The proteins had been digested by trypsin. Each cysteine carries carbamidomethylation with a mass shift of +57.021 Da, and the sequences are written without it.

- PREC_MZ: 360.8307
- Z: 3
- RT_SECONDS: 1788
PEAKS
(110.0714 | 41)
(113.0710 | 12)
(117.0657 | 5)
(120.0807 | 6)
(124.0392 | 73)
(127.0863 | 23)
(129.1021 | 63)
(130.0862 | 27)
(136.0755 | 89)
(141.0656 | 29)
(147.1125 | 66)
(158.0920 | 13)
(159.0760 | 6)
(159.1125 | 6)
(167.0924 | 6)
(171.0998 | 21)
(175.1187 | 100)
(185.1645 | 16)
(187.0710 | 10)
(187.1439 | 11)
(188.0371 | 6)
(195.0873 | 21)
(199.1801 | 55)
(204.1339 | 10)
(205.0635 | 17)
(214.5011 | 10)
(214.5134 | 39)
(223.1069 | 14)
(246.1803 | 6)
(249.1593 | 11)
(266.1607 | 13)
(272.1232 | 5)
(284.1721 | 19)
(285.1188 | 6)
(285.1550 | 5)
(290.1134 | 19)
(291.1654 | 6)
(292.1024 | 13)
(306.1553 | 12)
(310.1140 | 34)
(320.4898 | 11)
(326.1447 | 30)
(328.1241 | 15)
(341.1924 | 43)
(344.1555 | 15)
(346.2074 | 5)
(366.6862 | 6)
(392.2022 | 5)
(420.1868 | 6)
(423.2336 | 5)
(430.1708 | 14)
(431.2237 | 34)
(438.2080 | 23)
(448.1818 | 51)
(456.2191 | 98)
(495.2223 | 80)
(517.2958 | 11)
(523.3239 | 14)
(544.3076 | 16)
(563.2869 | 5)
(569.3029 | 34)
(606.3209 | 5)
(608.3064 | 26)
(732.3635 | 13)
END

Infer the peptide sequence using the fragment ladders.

The precursor m/z of 360.8307 at charge 3+ translates to a neutral mass of 1079.470 Da.

y-ion ladder, read starting at the C-terminus, from H2O plus a proton (19.018):
y1 147.1125: +128.0947 = K
y2 284.1721: +137.0596 = H
y3 341.1924: +57.0203 = G
y4 456.2191: +115.0267 = D
y5 569.3029: +113.0838 = L/I
y6 732.3635: +163.0606 = Y
Subtracting the last y ion from MH+: 348.11 = a gap, not read here

Result: [348.11]YLDGHK, incomplete where a mass is shown. Any L could be I.

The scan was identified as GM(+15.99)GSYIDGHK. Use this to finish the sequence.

Gap 348.11 -> GM(+15.99)GS (348.110)
The peptide's calculated mass is 1079.471 Da.

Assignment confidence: 0.99
Peak identities:
456.22	y4
136.08	Y immonium
147.11	y1
129.10	y1-18
448.18	b5-64
341.19	y3
110.07	H immonium
310.11	internal-DGH
569.30	y5
141.07	b2-64
130.09	y1-17
438.21	y4-18
171.10	y3^2
284.17	y2
205.06	b2
266.16	y2-18
732.36	y6
366.69	y6^2
285.12	b4-64
285.16	y5^2